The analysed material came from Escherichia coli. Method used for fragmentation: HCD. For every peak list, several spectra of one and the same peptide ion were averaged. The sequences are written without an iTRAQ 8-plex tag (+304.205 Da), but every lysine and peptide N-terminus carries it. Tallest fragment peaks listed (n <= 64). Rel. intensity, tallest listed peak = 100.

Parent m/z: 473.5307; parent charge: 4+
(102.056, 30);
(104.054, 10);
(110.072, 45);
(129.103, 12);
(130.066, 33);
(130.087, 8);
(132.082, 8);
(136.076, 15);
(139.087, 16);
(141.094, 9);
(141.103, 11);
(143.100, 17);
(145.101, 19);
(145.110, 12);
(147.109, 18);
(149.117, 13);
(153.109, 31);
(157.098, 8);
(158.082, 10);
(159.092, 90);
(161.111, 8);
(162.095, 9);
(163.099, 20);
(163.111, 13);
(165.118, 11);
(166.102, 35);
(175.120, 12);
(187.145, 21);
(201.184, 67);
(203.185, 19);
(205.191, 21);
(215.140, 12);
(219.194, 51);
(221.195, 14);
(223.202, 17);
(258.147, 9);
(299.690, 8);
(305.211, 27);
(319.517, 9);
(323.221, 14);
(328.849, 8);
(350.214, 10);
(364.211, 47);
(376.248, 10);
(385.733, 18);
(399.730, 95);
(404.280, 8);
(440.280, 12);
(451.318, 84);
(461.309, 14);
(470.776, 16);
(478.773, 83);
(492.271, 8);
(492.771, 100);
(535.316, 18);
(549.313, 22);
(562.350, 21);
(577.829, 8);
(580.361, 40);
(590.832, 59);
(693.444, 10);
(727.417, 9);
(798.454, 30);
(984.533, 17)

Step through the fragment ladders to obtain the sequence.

Precursor neutral mass is 1890.094 Da (m/z 473.5307, charge state 4+).

In the y series, reading runs from the C-terminus and begins at water plus a proton (19.018):
y1 451.318: +432.300 = K(+304.21)
y2 580.361: +129.043 = E
y3 693.444: +113.083 = L/I
Step from the final y ion to the whole peptide (MH+): 1197.66 = a gap of unknown composition

b series, reading in from the N-terminus, initial value a proton (1.007):
b1 461.309: +460.302 = R with the terminal +304.21
b3 727.417: +266.108 = a gap, perhaps E + H
b4 798.454: +71.037 = A
b5 984.533: +186.079 = W

From b 984.533, y 693.444 and the neutral mass: 214.13 = a gap, perhaps L/I + T

Partial sequence: R{266.108}AW{214.13}LEK. Any L could be I.

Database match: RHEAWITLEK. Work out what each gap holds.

HE weighs 266.102, for the gap of 266.108.
IT weighs 214.132, for the gap of 214.13.
The peptide's calculated mass is 1890.094 Da.

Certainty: almost certain, 99%
What each peak is: 492.771: b5++; 399.730: b4++; 159.092: imm(W); 451.318: y1; 590.832: b7-H2O++; 364.211: b3++; 110.072: imm(H); 580.361: y2; 102.056: imm(E); 798.454: b4; 305.211: tag ion; 549.313: b6++; 187.145: internal-IT-CO; 562.350: y2-H2O; 984.533: b5; 461.309: b1; 215.140: internal-IT; 693.444: y3; 727.417: b3; 328.849: b5+++; 299.690: b2++